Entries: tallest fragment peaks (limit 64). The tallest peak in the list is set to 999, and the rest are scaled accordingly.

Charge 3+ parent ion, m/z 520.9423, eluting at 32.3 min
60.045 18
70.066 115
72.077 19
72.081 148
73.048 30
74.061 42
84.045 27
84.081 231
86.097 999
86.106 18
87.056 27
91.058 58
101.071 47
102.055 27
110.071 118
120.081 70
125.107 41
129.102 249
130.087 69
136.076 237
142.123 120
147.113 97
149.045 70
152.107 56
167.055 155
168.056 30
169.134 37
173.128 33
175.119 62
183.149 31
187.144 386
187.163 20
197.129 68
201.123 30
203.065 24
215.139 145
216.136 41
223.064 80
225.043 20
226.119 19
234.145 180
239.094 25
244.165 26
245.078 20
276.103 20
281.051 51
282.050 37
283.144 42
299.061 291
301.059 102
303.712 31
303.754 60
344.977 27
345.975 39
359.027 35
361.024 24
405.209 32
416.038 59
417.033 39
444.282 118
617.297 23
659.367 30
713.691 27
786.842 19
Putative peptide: LTLSDEDKSQPISK (fairly confident)
PTMs: none | Chemical formula: C66H113N17O26 | Precursor error: +0.5 ppm | Matched intensity: 56% | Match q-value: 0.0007 | Source protein: DNA-directed DNA polymerase (FTRO_0070810, A0A3F3H4G5) | Neutral mass: 1559.805 Da
Fragment matches: 60.045 -> S immonium, 70.066 -> P immonium, 74.061 -> y1 2+, 84.045 -> E-H2O immonium, 84.081 -> K-NH3 immonium, 86.097 -> L/I immonium, 101.071 -> Q immonium, 102.055 -> E immonium, 129.102 -> y1-H2O, 130.087 -> y1-NH3, 147.113 -> y1, 173.128 -> LS-CO internal, 187.144 -> a2, 197.129 -> b2-H2O, 201.123 -> LS internal, 203.065 -> SD internal, 215.139 -> b2, 216.136 -> y2-H2O, 226.119 -> QP internal, 234.145 -> y2, 245.078 -> DE internal, 444.282 -> y4, 617.297 -> y11 2+, 659.367 -> y6

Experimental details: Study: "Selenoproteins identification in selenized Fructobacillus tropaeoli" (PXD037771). The sample derives from Fructobacillus tropaeoli. The protein sample was treated with trypsin for digestion. Instrument and fragmentation method: Q Exactive HF, HCD.